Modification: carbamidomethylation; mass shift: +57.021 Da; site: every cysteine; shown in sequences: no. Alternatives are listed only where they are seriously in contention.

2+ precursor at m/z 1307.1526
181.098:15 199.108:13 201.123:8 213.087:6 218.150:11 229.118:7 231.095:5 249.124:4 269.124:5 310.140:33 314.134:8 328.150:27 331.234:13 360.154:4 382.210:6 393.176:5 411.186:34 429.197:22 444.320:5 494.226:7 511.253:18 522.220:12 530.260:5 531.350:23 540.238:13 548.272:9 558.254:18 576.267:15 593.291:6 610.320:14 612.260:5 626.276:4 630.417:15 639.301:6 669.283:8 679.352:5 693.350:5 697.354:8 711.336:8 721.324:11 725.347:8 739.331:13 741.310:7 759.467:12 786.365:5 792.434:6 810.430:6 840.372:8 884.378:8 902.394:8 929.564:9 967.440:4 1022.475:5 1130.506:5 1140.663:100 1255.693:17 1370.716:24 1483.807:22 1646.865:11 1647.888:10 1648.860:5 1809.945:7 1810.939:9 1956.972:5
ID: VEPTETFYYIDDPNGLEVSIIAK
Estimated probability: 99%
Mods: none; Chemical formula: C120H181N25O40; Calculated mass: 2612.2898 Da; Cleavages seen: 13 of 22; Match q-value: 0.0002; From protein: Complement C3 (C3, P01027); Precursor neutral mass: 2612.291 Da; Order taken from the database: V1-E2, P3-Y8, P13-N14, G15-L16, A22-K23
Explained peaks:
mz,ion
181.098,int PT-H2O
199.108,int PT
201.123,a2
213.087,int DP
218.150,y2
229.118,b2
231.095,int TE
249.124,int TF
269.124,int PNG
310.140,int EPT-H2O
328.150,int EPT
331.234,y3
382.210,int PNGL
429.197,int PTET
444.320,y4
511.253,int PNGLE
531.350,y5
576.267,int PTETF
610.320,int PNGLEV
630.417,y6
639.301,b6-H2O
739.331,int PTETFY
759.467,y7
786.365,b7-H2O
929.564,y9
967.440,b8
1130.506,b9
1140.663,y11
1255.693,y12
1370.716,y13
1483.807,y14
1646.865,y15

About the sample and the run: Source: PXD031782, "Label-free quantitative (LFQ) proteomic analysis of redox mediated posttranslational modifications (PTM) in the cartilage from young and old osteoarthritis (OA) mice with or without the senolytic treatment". Sample: Mus musculus. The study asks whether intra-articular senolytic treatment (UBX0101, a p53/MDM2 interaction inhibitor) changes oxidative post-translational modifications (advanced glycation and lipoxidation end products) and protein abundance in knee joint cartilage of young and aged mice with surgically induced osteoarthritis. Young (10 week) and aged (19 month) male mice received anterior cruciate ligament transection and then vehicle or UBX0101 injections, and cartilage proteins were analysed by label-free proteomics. Recorded for this sample: strain: C57BL/6; material: knee joint cartilage; health: osteoarthritis (anterior cruciate ligament transection). Peptides were generated by digestion with trypsin. MS used: Q Exactive HF.